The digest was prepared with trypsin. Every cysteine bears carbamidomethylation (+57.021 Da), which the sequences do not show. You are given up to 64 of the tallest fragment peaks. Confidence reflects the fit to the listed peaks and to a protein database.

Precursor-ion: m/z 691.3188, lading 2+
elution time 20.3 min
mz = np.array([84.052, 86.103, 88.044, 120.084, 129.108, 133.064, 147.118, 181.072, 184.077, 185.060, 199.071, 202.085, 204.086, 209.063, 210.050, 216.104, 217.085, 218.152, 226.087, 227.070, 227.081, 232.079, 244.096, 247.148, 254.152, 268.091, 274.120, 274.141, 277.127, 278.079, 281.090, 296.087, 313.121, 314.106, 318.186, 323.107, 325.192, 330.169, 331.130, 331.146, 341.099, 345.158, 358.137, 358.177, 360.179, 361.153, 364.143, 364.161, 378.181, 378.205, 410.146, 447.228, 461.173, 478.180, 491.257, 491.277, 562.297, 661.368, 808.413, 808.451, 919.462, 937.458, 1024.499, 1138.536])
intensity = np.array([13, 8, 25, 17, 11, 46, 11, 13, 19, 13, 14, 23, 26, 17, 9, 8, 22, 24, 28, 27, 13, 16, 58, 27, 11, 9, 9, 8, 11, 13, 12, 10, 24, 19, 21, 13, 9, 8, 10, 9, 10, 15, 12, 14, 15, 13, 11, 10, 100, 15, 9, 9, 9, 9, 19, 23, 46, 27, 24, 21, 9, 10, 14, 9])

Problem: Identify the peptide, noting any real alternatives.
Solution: DQNSEFVALCAK
Assignment confidence: very strong, 99%

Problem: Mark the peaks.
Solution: 147.118 is y(1), 216.104 is a(2), 218.152 is y(2), 226.087 is b(2)-18, 227.070 is b(2)-17, 244.096 is b(2), 318.186 is internal FVA, 331.130 is internal NSE, 341.099 is b(3)-17, 345.158 is internal ALC, 358.137 is b(3), 361.153 is y(3)-17, 378.181 is y(3), 447.228 is internal EFVA, 491.257 is y(4), 562.297 is y(5), 661.368 is y(6), 808.451 is y(7), 919.462 is y(8)-18, 937.458 is y(8), 1024.499 is y(9), 1138.536 is y(10)

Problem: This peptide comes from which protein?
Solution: Ribosome-binding ATPase YchF (ychF, A0AAE7P4H9, Helicobacter pylori), residues 231 to 242.

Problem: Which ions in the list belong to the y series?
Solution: y1, y2, y3, y4, y5, y6, y7, y8, y9 and y10.

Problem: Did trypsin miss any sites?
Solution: There are none.